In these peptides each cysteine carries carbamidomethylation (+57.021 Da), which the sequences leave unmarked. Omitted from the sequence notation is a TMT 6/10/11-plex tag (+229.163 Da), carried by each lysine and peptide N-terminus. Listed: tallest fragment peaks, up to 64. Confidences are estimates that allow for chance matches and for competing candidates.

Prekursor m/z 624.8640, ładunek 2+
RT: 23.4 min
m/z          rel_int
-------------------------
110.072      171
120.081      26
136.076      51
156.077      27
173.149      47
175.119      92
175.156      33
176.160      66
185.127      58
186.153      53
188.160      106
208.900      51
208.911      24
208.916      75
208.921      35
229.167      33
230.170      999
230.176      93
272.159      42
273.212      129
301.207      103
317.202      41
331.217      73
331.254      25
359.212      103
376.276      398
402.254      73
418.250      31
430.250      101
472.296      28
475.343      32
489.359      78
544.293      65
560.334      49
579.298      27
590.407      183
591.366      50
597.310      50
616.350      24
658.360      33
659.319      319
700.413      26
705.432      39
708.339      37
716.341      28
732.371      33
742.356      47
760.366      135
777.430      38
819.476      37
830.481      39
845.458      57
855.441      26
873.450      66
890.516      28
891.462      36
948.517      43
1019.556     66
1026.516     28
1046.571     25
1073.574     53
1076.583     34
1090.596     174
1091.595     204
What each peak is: 376.28 y1, 489.36 y2, 590.41 y3, 705.43 y4, 819.48 y5, 948.52 y6, 301.21 b1, 430.25 b2, 544.29 b3, 659.32 b4, 760.37 b5, 873.45 b6, 742.36 b5-H2O, 855.44 b6-H2O, 273.21 a1, 402.25 a2, 732.37 a5, 845.46 a6, 616.35 precursor-NH3^2, 230.17 cleaved tag
Assignment: AENDTIK, confident, 99%
Modifications: only the fixed ones | Theoretical neutral mass: 1247.7127 Da | Mass error: +0.6 ppm | Matched intensity: 55% | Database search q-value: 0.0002 | Precursor neutral mass: 1247.713 Da | Residues the ladder does not order: none

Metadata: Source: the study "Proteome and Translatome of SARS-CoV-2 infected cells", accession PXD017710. Sample organism: Homo sapiens. Methanol/chloroform precipitation, urea lysis, LysC/trypsin digestion, C18 SepPak desalting, TMT labelling, pooling, high-pH reversed-phase fractionation (8 fractions); Q Exactive HF. Sample conditions: run type: fraction series; material: cells; fraction: 2. For digestion, trypsin was used. Instrument: Q Exactive HF, HCD.